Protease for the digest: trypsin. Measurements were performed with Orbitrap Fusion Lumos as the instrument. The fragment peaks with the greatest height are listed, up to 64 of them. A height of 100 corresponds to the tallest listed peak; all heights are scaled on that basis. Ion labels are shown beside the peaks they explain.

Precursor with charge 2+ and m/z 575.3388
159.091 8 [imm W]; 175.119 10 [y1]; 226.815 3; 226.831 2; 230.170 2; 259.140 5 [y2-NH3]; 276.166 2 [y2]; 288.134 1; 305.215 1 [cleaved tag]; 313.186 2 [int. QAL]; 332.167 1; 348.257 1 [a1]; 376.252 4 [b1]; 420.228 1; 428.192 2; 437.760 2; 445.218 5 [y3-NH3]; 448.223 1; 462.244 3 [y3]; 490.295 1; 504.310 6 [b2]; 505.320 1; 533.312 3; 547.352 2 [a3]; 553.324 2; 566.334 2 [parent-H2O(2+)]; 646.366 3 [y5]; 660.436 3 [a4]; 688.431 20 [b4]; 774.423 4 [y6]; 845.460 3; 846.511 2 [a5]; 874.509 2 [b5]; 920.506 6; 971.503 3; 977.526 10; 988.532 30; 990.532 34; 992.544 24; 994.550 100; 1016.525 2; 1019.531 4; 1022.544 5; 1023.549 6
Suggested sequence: [+304.2071]-AQALWTR, 0.98
Mods: a TMTpro tag on the N-terminus; Chemical formula: C46[13C]7H85N13[15N]2O13; Theoretical neutral mass: 1148.6627 Da; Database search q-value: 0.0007; Precursor neutral mass: 1148.663 Da; Residues whose order the peaks leave open: A3-L4